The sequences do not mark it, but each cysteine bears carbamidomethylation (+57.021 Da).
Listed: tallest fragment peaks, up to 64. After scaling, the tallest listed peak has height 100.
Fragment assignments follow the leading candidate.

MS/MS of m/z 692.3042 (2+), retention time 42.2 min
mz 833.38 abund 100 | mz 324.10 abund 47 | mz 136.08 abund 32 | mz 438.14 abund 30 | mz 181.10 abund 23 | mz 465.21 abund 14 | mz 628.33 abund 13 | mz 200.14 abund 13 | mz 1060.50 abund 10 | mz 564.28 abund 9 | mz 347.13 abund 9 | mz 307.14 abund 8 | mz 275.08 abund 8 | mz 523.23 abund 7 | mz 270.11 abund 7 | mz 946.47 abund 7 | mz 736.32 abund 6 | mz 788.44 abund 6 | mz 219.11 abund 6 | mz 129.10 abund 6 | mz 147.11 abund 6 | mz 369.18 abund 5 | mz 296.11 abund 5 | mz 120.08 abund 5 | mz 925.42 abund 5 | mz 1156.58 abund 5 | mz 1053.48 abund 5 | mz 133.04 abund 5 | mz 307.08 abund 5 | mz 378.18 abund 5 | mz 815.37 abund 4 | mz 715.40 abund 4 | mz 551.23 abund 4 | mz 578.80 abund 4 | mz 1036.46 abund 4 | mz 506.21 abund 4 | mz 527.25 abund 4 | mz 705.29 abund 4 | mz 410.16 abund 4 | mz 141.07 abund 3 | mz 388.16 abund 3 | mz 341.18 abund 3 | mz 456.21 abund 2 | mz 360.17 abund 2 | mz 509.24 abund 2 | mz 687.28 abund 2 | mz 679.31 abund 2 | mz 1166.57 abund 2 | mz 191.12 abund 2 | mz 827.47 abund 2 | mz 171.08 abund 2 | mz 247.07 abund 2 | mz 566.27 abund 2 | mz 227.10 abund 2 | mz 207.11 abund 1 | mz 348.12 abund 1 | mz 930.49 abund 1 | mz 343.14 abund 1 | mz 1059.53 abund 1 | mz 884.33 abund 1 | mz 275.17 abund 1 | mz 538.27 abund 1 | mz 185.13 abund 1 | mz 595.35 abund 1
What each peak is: y1 +K 147.11, y2 +C 307.14, y3 +A 378.18, y4 +S 465.21, y5 +V 564.28, y6 +D 679.31, y7 +G 736.32, y8 +P 833.38, y9 +I 946.47, y10 +N 1060.50, b2 +YC 324.10, b3 +N 438.14, b4 +I 551.23, y1-18 129.10, y3-18 360.17, y8-18 815.37, a2 296.11, a4 523.23, PGD internal 270.11, CN internal 275.08, PGDV internal 369.18, CNI internal 388.16, PGDVS internal 456.21, PGDVSA internal 527.25, imm(C(cam)) 133.04, imm(Y) 136.08
Match: YCNIPGDVSACK
Estimated confidence: 99%
Close rivals: none in contention
PTMs: only the fixed ones
Molecular formula: C57H90N16O20S2
Calculated monoisotopic mass: 1382.5959 Da
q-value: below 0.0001
Measured neutral mass: 1382.594 Da
Order not fixed by the main ion series: Y1-C2

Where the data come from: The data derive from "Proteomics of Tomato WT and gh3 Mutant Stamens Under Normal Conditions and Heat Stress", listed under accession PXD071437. Organism of origin: Solanum lycopersicum. Stamens ground, lysed in SDT buffer, FASP tryptic digestion, nano-UPLC coupled to Q Exactive Plus orbitrap mass spectrometer. Experimental condition: strain: Micro-Tom; material: stamens from 10 mm floral buds. Digested with trypsin.